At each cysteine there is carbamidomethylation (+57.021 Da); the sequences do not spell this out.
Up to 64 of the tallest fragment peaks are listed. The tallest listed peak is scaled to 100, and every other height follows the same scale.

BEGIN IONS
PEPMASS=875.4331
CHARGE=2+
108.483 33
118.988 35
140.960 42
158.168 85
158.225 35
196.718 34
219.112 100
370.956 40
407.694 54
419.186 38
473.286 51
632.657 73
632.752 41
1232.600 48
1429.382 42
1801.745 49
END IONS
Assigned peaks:
- 219.112: b2
- 473.286: y4
- 1232.600: y11
Candidates: {"FAVAESDCNLAVALNR": 0.60}

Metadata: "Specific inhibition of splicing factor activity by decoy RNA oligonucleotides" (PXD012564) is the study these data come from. Taxon: Homo sapiens. Sample conditions: strain: HEK293; material: nuclear extract; extract: biotinylated RNA oligonucleotide pull-down. Cleavage enzyme: trypsin. Instrument: Q Exactive. Fragment m/z values are singly charged equivalents where a charge could be assigned, and as recorded otherwise.